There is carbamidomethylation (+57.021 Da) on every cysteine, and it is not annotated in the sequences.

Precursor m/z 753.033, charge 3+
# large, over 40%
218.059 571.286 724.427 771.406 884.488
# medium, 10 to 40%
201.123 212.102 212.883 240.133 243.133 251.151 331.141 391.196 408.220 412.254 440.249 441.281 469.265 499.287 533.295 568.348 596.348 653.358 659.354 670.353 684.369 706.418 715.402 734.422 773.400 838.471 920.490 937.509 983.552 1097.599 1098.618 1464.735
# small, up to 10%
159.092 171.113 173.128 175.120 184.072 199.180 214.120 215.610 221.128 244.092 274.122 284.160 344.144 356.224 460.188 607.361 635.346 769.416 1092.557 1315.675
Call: GCIELDDLNENVLSLYNFK selected as M+1, probability 90%
Mods: only the fixed ones; Molecular formula: C99H154N24O34S; Calculated mass: 2255.0780 Da; Backbone bonds with an ion: 10 of 18; Source protein: Laminin subunit alpha-3 (LAMA3, Q16787); Location: 2560-2578; Measured neutral mass: 2256.077 Da (M+1 peak); Residues the ladder does not order: G1-C2, L5-E10, N17-K19
Interpreted peaks:
- b2, 218.059
- b3, 331.141
- internal LDD, 344.144
- y3-NH3, 391.196
- y3, 408.220
- b4, 460.188
- y4, 571.286
- y5, 684.369
- y6, 771.406
- y7, 884.488
- y8, 983.552
- y9, 1097.599

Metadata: Sampled organism(s): Homo sapiens. Conditions of this sample: material: lung tissue; clinical group: adjacent non-malignant lung tissue; method: nanoLC-MS/MS, Q Exactive Plus, data-dependent, label-free. The protein sample was treated with trypsin for digestion. Fragmentation by HCD.